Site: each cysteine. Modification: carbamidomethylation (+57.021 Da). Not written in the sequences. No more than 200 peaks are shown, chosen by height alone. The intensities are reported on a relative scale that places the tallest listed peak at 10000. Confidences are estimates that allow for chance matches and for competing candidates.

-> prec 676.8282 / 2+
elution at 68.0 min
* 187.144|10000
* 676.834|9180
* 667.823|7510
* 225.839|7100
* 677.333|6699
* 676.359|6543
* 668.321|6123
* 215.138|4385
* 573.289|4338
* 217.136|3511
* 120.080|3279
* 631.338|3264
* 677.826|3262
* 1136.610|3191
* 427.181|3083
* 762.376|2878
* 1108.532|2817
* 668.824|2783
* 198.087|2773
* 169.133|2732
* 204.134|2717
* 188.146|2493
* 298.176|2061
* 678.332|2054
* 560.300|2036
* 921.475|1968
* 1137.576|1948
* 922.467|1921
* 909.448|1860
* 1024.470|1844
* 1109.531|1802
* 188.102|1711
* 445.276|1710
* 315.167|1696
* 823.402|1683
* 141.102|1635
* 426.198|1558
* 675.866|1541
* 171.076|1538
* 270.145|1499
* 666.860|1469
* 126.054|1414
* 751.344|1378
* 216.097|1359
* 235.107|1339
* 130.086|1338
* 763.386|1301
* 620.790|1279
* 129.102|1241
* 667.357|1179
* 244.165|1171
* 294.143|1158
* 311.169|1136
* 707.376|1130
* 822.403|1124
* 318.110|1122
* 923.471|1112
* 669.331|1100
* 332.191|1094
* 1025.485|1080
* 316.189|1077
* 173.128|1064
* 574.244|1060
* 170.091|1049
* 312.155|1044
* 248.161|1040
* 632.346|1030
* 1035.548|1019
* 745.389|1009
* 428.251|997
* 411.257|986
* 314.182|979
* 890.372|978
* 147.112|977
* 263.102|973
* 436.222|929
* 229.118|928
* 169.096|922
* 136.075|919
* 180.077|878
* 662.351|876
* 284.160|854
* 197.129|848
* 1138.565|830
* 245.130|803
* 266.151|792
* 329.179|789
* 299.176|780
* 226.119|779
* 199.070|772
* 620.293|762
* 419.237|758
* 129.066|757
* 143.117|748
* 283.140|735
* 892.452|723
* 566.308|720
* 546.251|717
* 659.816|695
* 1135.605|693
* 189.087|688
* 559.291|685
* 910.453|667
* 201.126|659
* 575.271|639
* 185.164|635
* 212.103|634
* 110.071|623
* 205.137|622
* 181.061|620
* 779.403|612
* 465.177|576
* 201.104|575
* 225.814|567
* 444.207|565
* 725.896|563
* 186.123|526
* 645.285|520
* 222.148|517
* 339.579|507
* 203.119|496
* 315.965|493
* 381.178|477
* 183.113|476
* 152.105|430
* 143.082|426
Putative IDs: no confident match

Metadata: The origin of the sample is Homo sapiens. Recorded for this sample: strain: Expi293F; material: purified recombinant PBAF complex bound to acetylated nucleosome; treatment: DSS cross-linking with ADP-BeF3. Proteins were digested with trypsin. The spectra come from Q Exactive, and fragmentation was by HCD.